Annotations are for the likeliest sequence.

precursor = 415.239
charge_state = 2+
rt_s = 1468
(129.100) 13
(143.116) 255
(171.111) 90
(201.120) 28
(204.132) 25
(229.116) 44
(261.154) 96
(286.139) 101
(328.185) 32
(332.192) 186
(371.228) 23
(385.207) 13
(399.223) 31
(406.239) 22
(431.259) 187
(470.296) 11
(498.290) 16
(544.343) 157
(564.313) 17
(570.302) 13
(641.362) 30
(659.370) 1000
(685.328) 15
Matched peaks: y(2)+ 204.132, y(3)+ 261.154, y(4)+ 332.192, y(5)+ 431.259, y(6)+ 544.343, y(7)+ 659.370, b(2)+ 171.111, b(3)+ 286.139, b(4)+ 399.223, b(5)+ 498.290, y(7)-H2O+ 641.362, a(2)+ 143.116, a(4)+ 371.228, a(5)+ 470.296, precursor-H2O++ 406.239, int. ID-CO 201.120, int. ID 229.116, int. DLV 328.185
Proposed peptides:
* GIDLVAGGK (99%)
Chemical formula: C36H64N10O12
Matched intensity: 97%
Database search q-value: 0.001
Order not shown by the fragments: G1-I2, G8-K9

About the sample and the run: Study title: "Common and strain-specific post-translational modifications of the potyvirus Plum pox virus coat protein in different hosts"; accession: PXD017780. Sample conditions: material: purified virions; extract: phosphopeptide enrichment (IMAC). Proteins were subjected to digestion with trypsin. Instrument | TripleTOF 5600.